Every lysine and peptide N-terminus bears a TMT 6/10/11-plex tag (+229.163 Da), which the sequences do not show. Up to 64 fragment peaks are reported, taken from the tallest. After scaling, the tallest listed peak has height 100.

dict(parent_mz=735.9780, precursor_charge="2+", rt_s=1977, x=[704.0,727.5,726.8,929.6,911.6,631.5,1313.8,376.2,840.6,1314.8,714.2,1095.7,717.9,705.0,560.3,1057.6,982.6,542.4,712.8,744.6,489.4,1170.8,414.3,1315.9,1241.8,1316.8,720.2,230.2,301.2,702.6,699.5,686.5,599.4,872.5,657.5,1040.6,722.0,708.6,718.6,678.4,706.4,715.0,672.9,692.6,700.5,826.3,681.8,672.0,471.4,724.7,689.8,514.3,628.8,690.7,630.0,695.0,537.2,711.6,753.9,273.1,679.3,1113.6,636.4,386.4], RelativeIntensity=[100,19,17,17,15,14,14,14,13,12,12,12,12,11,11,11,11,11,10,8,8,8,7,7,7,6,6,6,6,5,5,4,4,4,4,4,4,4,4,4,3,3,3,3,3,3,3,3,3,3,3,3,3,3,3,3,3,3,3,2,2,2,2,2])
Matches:
  ALQGQLAALK (confidence 99%)
PTMs: only the fixed ones
Molecular formula: C61[13C]8H121N15[15N]2O17
Share of listed intensity explained: 41%
Backbone bonds with an ion: 9 of 9
Taxon: Homo sapiens
Fragment ions:
273.1 → a1
301.2 → b1
376.2 → y1
386.4 → a2
414.3 → b2
471.4 → y2-H2O
489.4 → y2
514.3 → a3
542.4 → b3
560.3 → y3
599.4 → b4
631.5 → y4
699.5 → a5
726.8 → p-H2O++
744.6 → y5
840.6 → b6
872.5 → y6
911.6 → b7
929.6 → y7
982.6 → b8
1040.6 → y8-NH3
1057.6 → y8
1095.7 → b9
1170.8 → y9

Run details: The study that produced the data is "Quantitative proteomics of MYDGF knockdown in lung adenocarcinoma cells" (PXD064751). Sample origin: Homo sapiens. The sample was digested using trypsin. Fragmentation: CID; instrument: Orbitrap Fusion Lumos. Low-resolution MS/MS; allow 0.5 m/z on fragment masses.